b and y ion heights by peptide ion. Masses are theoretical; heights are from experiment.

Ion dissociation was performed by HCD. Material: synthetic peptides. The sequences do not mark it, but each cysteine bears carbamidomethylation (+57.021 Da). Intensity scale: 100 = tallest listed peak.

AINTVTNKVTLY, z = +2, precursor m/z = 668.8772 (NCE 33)
• Peak: 182.0812 / 100 y1
• Peak: 185.1284 / 91 b2
• Peak: 295.1652 / 83 y2
• Peak: 299.1714 / 54 b3
• Peak: 396.2129 / 9 y3
• Peak: 400.2191 / 57 b4
• Peak: 421.7402 / 7 b8++
• Peak: 499.2875 / 24 b5
• Peak: 521.7982 / 11 b10++
• Peak: 600.3351 / 10 b6
• Peak: 623.3763 / 19 y5
• Peak: 714.3781 / 9 b7
• Peak: 737.4192 / 23 y6
• Peak: 838.4669 / 93 y7
• Peak: 842.4730 / 20 b8
• Peak: 937.5353 / 29 y8
• Peak: 941.5414 / 63 b9
• Peak: 1038.5830 / 16 y9
• Peak: 1042.5891 / 78 b10
• Peak: 1152.6259 / 24 y10
• Peak: 1155.6732 / 8 b11

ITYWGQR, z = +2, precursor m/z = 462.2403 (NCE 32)
• Peak: 175.1190 / 10 y1
• Peak: 215.1390 / 17 b2
• Peak: 273.6428 / 1 y4++
• Peak: 303.1775 / 2 y2
• Peak: 355.1745 / 2 y5++
• Peak: 360.1990 / 39 y3
• Peak: 546.2783 / 58 y4
• Peak: 564.2817 / 1 b4
• Peak: 709.3416 / 100 y5
• Peak: 810.3893 / 66 y6

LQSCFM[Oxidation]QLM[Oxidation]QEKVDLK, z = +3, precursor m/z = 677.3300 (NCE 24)
• Peak: 147.1128 / 5 y1
• Peak: 242.1499 / 43 b2
• Peak: 260.1969 / 27 y2
• Peak: 301.6972 / 1 y5++
• Peak: 329.1819 / 4 b3
• Peak: 375.2238 / 3 y3
• Peak: 430.2478 / 1 y7++
• Peak: 474.2922 / 2 y4
• Peak: 489.2126 / 1 b4
• Peak: 503.7655 / 2 y8++
• Peak: 560.3076 / 2 y9++
• Peak: 602.3872 / 2 y5
• Peak: 624.3369 / 2 y10++
• Peak: 636.2810 / 1 b5
• Peak: 697.8546 / 5 y11++
• Peak: 731.4298 / 1 y6
• Peak: 771.3887 / 8 y12++
• Peak: 783.3164 / 1 b6
• Peak: 828.3831 / 1 b13++
• Peak: 851.4041 / 11 y13++
• Peak: 859.4883 / 1 y7
• Peak: 885.8966 / 12 b14++
• Peak: 894.9201 / 100 y14++
• Peak: 911.3750 / 1 b7
• Peak: 958.9494 / 4 y15++
• Peak: 1006.5237 / 2 y8
• Peak: 1024.4591 / 1 b8
• Peak: 1119.6078 / 1 y9
• Peak: 1247.6664 / 1 y10
• Peak: 1428.5956 / 1 b11

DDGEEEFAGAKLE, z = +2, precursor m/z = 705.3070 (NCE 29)
• Peak: 148.0604 / 38 y1
• Peak: 231.0612 / 55 b2
• Peak: 261.1445 / 48 y2
• Peak: 288.0826 / 64 b3
• Peak: 389.2395 / 78 y3
• Peak: 417.1252 / 41 b4
• Peak: 460.2766 / 19 y4
• Peak: 517.2980 / 92 y5
• Peak: 546.1678 / 20 b5
• Peak: 588.3351 / 100 y6
• Peak: 675.2104 / 23 b6
• Peak: 735.4036 / 78 y7
• Peak: 822.2788 / 12 b7
• Peak: 864.4462 / 52 y8
• Peak: 893.3159 / 12 b8
• Peak: 950.3374 / 5 b9
• Peak: 993.4888 / 61 y9
• Peak: 1021.3745 / 14 b10
• Peak: 1122.5314 / 8 y10
• Peak: 1149.4695 / 3 b11
• Peak: 1179.5529 / 17 y11
• Peak: 1262.5536 / 6 b12

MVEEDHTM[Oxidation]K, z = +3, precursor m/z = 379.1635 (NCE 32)
• Peak: 147.1128 / 100 y1
• Peak: 231.1162 / 6 b2
• Peak: 266.6310 / 7 y4++
• Peak: 294.1482 / 13 y2
• Peak: 324.1445 / 13 y5++
• Peak: 388.6658 / 15 y6++
• Peak: 395.1959 / 29 y3
• Peak: 453.1871 / 7 y7++
• Peak: 502.7213 / 5 y8++
• Peak: 532.2548 / 15 y4
• Peak: 647.2817 / 14 y5
• Peak: 776.3243 / 18 y6
• Peak: 905.3669 / 12 y7

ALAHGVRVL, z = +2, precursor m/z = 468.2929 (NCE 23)
• Peak: 132.1019 / 25 y1
• Peak: 185.1284 / 24 b2
• Peak: 256.1656 / 5 b3
• Peak: 340.7137 / 100 y6++
• Peak: 353.2114 / 9 b7++
• Peak: 376.2323 / 91 y7++
• Peak: 387.2714 / 7 y3
• Peak: 393.2245 / 21 b4
• Peak: 402.7456 / 14 b8++
• Peak: 432.7743 / 24 y8++
• Peak: 450.2459 / 7 b5
• Peak: 486.3398 / 7 y4
• Peak: 543.3613 / 68 y5
• Peak: 549.3143 / 4 b6
• Peak: 680.4202 / 33 y6
• Peak: 751.4573 / 37 y7

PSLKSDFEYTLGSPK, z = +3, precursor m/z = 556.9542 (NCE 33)
• Peak: 147.1128 / 27 y1
• Peak: 185.0921 / 22 b2
• Peak: 244.1656 / 99 y2
• Peak: 251.1552 / 7 y5++
• Peak: 298.1761 / 9 b3
• Peak: 301.6790 / 3 y6++
• Peak: 314.6687 / 15 b6++
• Peak: 331.1976 / 22 y3
• Peak: 383.2107 / 6 y7++
• Peak: 388.2191 / 65 y4
• Peak: 426.2711 / 11 b4
• Peak: 452.7242 / 26 b8++
• Peak: 501.3031 / 72 y5
• Peak: 513.3031 / 3 b5
• Peak: 534.2559 / 11 b9++
• Peak: 584.7797 / 6 b10++
• Peak: 602.3508 / 100 y6
• Peak: 628.3301 / 14 b6
• Peak: 686.3432 / 16 y12++
• Peak: 742.8852 / 7 y13++
• Peak: 765.4141 / 73 y7
• Peak: 775.3985 / 15 b7
• Peak: 786.4012 / 19 y14++
• Peak: 894.4567 / 17 y8
• Peak: 904.4411 / 42 b8
• Peak: 1041.5251 / 5 y9
• Peak: 1067.5044 / 6 b9
• Peak: 1156.5521 / 3 y10
• Peak: 1243.5841 / 12 y11

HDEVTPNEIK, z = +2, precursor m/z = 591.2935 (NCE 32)
• Peak: 147.1128 / 52 y1
• Peak: 253.0931 / 100 b2
• Peak: 260.1969 / 49 y2
• Peak: 291.6295 / 1 b5++
• Peak: 340.1559 / 2 b6++
• Peak: 382.1357 / 27 b3
• Peak: 389.2395 / 6 y3
• Peak: 397.1774 / 4 b7++
• Peak: 461.6987 / 20 b8++
• Peak: 481.2041 / 35 b4
• Peak: 503.2824 / 5 y4
• Peak: 582.2518 / 75 b5
• Peak: 600.3351 / 69 y5
• Peak: 679.3046 / 2 b6
• Peak: 701.3828 / 31 y6
• Peak: 793.3475 / 28 b7
• Peak: 800.4512 / 20 y7
• Peak: 922.3901 / 76 b8
• Peak: 929.4938 / 47 y8
• Peak: 1035.4741 / 16 b9
• Peak: 1044.5208 / 75 y9